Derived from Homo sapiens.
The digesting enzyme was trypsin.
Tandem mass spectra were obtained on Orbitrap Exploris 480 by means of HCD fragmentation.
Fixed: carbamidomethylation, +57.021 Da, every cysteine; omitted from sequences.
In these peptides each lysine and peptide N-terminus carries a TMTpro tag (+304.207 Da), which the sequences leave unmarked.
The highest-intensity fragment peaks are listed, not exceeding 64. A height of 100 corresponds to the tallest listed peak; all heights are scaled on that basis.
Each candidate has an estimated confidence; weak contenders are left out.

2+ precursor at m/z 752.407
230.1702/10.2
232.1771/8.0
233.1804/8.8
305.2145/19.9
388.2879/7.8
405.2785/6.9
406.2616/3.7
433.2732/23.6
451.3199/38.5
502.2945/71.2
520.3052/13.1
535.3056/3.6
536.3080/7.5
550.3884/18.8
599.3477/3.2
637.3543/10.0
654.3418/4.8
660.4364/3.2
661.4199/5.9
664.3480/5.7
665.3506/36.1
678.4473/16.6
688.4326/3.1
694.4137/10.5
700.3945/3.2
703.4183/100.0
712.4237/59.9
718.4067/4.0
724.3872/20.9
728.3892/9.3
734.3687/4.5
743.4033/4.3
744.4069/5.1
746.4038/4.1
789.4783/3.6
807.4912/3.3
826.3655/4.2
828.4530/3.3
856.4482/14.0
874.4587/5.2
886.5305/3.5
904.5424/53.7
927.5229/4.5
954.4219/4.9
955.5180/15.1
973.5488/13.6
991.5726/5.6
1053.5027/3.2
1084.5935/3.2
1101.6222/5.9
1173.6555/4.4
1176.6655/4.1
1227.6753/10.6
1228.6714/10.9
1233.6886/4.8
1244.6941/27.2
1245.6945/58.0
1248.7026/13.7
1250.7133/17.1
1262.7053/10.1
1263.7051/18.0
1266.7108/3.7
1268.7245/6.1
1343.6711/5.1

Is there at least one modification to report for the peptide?
Yes, the peptide bears phosphorylation on S2.

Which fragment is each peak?
451.3199 is y1 | 550.3884 is y2 | 678.4473 is y3 | 807.4912 is y4 | 904.5424 is y5 | 433.2732 is b1 | 826.3655 is b4 | 954.4219 is b5 | 1053.5027 is b6 | 660.4364 is y3-H2O | 661.4199 is y3-NH3 | 789.4783 is y4-H2O | 886.5305 is y5-H2O | 502.2945 is b2-H3PO4 | 599.3477 is b3-H3PO4 | 728.3892 is b4-H3PO4 | 856.4482 is b5-H3PO4 | 955.5180 is b6-H3PO4 | 405.2785 is a1 | 703.4183 is precursor-H3PO4++ | 743.4033 is precursor-H2O++ | 305.2145 is cleaved tag

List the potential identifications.
QS(ph)PEQVK
Match confidence: very high, 99%

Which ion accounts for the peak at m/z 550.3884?
The identity of the m/z 550.3884 peak is y2: the last 2 residues (VK), charge 1+.

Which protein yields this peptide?
Bcl-2-associated transcription factor 1 (BCLAF1, Q9NYF8), residues 495 to 501.

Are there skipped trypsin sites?
Count: 0.